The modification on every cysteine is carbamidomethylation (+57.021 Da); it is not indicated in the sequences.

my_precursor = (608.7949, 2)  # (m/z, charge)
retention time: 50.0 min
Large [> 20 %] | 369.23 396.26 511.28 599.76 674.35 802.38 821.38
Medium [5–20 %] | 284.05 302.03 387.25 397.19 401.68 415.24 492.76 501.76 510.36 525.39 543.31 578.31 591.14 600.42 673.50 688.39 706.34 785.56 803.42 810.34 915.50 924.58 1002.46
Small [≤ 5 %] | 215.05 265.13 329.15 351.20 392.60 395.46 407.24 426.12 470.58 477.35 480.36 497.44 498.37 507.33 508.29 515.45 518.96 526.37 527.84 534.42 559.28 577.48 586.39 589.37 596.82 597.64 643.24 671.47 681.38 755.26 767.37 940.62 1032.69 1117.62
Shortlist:
* VDSIQYDPNR(+10): 0.99
Formula: C45[13C]6H79N11[15N]4O19 | Monoisotopic mass: 1215.5759 Da | Matched intensity: 72% | Cleavages seen: 7 of 9 | Protein: Large ribosomal subunit protein uL2 (rplB, A6QJ89) | Residues: 78-87 | Species: Staphylococcus aureus | Precursor neutral mass: 1215.575 Da
Peak assignments:
| m/z | ion |
|---|---|
| 802.38 | y6 |
| 674.35 | y5 |
| 599.76 | prec-18(2+) |
| 396.26 | y3 |
| 511.28 | y4 |
| 821.38 | b7 |
| 543.31 | b5 |
| 706.34 | b6 |
| 501.76 | y8(2+) |
| 1002.46 | y8 |
| 915.50 | y7 |
| 525.39 | b5-18 |
| 492.76 | y8-18(2+) |
| 688.39 | b6-18 |
| 284.05 | b3-18 |
| 401.68 | y6(2+) |
| 302.03 | b3 |
| 387.25 | a4 |
| 415.24 | b4 |
| 215.05 | b2 |
| 1117.62 | y9 |
| 559.28 | y9(2+) |

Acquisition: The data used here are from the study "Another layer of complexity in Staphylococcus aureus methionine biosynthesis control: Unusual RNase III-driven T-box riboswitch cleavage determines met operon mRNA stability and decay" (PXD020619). The sample material stems from Staphylococcus aureus subsp. aureus str. Newman. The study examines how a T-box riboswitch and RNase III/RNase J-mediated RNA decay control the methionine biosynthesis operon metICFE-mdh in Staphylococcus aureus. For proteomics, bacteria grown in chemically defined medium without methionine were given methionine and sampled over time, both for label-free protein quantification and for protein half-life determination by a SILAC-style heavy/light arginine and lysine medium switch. Digestion protease: trypsin. Fragmented by CID. Fragments were measured at unit resolution, so match them within 0.5 m/z.